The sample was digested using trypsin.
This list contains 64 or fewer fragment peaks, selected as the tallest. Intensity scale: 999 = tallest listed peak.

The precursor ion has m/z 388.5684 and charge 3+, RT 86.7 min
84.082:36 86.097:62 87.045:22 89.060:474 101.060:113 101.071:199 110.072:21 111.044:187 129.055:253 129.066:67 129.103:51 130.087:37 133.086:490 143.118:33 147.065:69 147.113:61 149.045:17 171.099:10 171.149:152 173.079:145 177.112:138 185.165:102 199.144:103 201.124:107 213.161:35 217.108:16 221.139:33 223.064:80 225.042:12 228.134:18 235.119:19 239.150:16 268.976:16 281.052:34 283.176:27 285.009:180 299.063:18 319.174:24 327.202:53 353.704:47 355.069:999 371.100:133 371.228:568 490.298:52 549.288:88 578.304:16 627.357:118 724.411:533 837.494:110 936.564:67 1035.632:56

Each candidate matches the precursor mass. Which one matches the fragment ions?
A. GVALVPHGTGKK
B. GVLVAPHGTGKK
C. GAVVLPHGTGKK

It is C, GAVVLPHGTGKK. The b and y ion matches total 6 for A, 4 for B and 10 for C.

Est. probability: 99%
Assignments:
ion	m/z
Imm-K-NH3	84.08
Imm-L/I	86.10
a_2	101.07
Imm-H	110.07
b_2	129.07
y_1-H2O	129.10
y_1-NH3	130.09
y_1	147.11
b_3	228.13
b_4	327.20
y_7-H2O(2+)	353.70
y_5	490.30
internal PHGTGK	578.30
y_6	627.36
y_7	724.41
y_8	837.49
y_9	936.56
y_10	1035.63